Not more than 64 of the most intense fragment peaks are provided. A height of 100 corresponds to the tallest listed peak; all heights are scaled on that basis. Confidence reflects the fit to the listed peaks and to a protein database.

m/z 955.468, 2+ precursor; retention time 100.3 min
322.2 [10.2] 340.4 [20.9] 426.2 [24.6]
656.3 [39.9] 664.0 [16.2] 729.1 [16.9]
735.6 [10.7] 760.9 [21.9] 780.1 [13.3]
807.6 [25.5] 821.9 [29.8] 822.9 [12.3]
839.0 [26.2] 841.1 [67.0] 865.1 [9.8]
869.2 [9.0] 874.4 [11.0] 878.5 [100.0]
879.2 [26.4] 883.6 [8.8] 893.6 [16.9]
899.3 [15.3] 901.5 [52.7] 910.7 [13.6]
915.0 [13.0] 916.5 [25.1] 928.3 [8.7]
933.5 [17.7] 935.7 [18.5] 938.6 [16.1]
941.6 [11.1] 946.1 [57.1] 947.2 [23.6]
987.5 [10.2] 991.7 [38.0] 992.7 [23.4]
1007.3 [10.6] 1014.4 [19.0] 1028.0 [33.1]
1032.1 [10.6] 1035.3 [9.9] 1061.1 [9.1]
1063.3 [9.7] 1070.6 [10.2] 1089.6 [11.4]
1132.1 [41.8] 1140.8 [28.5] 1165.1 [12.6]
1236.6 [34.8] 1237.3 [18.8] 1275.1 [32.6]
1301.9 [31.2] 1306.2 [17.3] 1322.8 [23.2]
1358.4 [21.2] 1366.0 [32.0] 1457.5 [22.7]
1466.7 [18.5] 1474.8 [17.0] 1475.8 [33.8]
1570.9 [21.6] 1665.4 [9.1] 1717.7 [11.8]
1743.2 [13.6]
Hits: {"IGTGDTEC(+71.04)ALGGETVLFR": 0.99}
Bonds covered: 9 of 17; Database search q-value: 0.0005; Measured neutral mass: 1908.921 Da; Residues whose order the peaks leave open: G2-D5, C8-A9, G12-V15, F17-R18
Matched peaks:
y2	322.2
b5-H2O	426.2
b7-H2O	656.3
y8	878.5
y17++	899.3
b9-H2O	901.5
p-H2O++	946.1
y9	991.7
y9 isotope	992.7
b10-H2O	1014.4
b11	1089.6
y11	1236.6
y12	1366.0
y13	1466.7
b15	1475.8
b16-H2O	1570.9

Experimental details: This sample is of Eubacterium maltosivorans origin. The sample: material: cells; time: late exponential phase. Peptides were generated by digestion with trypsin. The peptide ions were fragmented by CID; the mass spectrometer was LTQ Orbitrap. MS2 resolution: low (0.5 m/z tolerance).